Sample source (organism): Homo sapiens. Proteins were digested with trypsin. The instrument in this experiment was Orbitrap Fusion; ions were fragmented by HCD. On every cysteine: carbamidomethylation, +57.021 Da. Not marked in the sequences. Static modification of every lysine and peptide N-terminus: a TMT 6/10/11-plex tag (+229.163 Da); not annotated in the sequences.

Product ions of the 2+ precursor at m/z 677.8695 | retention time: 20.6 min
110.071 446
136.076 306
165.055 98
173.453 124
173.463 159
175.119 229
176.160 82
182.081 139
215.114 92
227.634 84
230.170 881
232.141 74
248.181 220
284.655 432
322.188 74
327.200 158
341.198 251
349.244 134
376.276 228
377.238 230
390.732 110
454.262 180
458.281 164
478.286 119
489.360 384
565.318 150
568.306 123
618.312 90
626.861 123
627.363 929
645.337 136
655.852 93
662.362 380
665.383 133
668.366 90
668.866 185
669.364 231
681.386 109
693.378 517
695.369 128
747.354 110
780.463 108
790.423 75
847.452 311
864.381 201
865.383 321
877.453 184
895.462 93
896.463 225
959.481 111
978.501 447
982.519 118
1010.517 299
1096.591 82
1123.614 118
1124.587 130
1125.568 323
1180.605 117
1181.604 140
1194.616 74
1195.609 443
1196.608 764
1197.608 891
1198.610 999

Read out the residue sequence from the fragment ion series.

The neutral mass is 1353.724 Da for the 2+ precursor at m/z 677.8695.

y ions read from the C-terminal end; the starting point is water plus a proton (19.018):
y1 175.119: +156.101 = R
y2 232.141: +57.022 = G
y? 662.362: +430.221 = a gap that this step does not resolve
y? 877.453: +215.091 = possibly N + T, or Q + S
y? 978.501: +101.048 = T
Last y ion to whole peptide (MH+): 376.23 = F with the terminal +229.16

b series | from N-terminus | start H+ (1.007):
b1 377.238: +376.231 = F with the terminal +229.16
b2 478.286: +101.048 = T
b3 565.318: +87.032 = S
b4 693.378: +128.060 = Q
b5 790.423: +97.045 = P
b6 847.452: +57.029 = G
b7 1010.517: +163.065 = Y
Whole peptide (MH+, less water) minus the last b ion: 326.20 = a gap that this step does not resolve

The complement of y 232.141 lies 113.08 from b 1010.517: L/I

The matched peptide is FTSQPGYIGR, calculated mass 1353.724 Da. Note that the steps do not separate L from I.

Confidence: very high
Matched peaks:
230.17	tag ion
693.38	b4+
978.50	y9+
662.36	y6+
847.45	b6+
136.08	Imm-Y
1010.52	b7+
669.36	precursor-H2O++ isotope
377.24	b1+
175.12	y1+
668.87	precursor-H2O++
877.45	y8+
565.32	b3+
645.34	y6-NH3+
349.24	a1+
665.38	a4+
478.29	b2+
982.52	a7+
215.11	y2-NH3+
790.42	b5+
232.14	y2+